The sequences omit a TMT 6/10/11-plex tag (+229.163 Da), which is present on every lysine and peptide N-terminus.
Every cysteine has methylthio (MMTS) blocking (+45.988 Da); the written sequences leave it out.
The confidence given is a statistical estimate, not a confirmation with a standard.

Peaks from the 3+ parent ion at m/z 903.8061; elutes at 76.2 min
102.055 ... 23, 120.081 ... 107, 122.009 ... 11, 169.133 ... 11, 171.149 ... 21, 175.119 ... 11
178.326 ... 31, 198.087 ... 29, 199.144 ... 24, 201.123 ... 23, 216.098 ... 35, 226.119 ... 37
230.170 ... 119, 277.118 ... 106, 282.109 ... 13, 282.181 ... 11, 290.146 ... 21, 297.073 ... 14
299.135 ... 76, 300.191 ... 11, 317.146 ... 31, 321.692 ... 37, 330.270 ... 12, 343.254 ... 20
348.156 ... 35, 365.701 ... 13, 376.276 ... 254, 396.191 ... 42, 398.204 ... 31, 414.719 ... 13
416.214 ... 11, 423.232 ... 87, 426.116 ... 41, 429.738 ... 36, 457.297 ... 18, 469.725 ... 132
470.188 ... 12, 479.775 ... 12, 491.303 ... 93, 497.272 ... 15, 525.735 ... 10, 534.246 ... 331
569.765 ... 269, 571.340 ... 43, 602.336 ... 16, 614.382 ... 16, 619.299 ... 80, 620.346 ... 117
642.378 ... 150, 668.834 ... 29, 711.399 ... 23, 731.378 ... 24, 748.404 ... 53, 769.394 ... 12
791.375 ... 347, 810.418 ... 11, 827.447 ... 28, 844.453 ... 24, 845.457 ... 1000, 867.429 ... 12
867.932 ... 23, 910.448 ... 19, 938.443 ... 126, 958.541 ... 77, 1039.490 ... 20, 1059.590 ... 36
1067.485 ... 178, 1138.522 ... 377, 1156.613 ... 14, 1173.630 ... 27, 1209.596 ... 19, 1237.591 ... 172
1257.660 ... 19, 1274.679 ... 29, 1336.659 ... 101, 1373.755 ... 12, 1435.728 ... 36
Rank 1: INNACFEAVVVTNTIPQEDK, 0.99
Modifications: only the fixed ones
Elemental formula: C112[13C]8H195N27[15N]2O37S2
Calculated monoisotopic mass: 2708.3919 Da
Mass error: +1.7 ppm
Bonds covered: 19 of 19
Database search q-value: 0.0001
Measured neutral mass: 2708.396 Da
Interpreted peaks: 102.055 [immonium E]; 120.081 [immonium F]; 171.149 [VV-28 internal]; 198.087 [TN-18 internal]; 199.144 [VV internal]; 201.123 [VT internal]; 216.098 [TN internal]; 226.119 [PQ internal]; 230.170 [intact tag]; 277.118 [FE internal]; 282.181 [VVT-18 internal]; 297.073 [CF internal]; 299.135 [TNT-18 internal]; 300.191 [VVT internal]; 317.146 [TNT internal]; 343.254 [b1]; 348.156 [FEA internal]; 365.701 [y4-18(2+)]; 376.276 [y1]; 414.719 [y5-17(2+)]; 416.214 [VTNT internal]; 423.232 [y5(2+)]; 426.116 [CFE internal]; 457.297 [b2]; 470.188 [PQED internal]; 479.775 [y6(2+)]; 491.303 [y2]; 571.340 [b3]; 602.336 [y3-18]; 614.382 [a4]; 620.346 [y3]; 642.378 [b4]; 731.378 [y4-17]; 748.404 [y4]; 791.375 [b5]; 827.447 [y5-18]; 845.457 [y5]; 910.448 [a6]; 938.443 [b6]; 958.541 [y6]; 1039.490 [a7]; 1059.590 [y7]; 1067.485 [b7]; 1138.522 [b8]; 1156.613 [y8-17]; 1173.630 [y8]; 1209.596 [a9]; 1237.591 [b9]; 1257.660 [y9-17]; 1274.679 [y9]; 1336.659 [b10]; 1373.755 [y10]; 1435.728 [b11]

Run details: Species of origin: Mus musculus. Experimental condition: strain: C57BL/6J; material: quadriceps muscle; extract: TiO2 phosphopeptide enrichment (acetyl-lysine flow-through); sex: male; mixed groups: young, aged, aged + Corylin, pooled reference. The digest was prepared with trypsin. Mass spectrometer used: Orbitrap Fusion Lumos.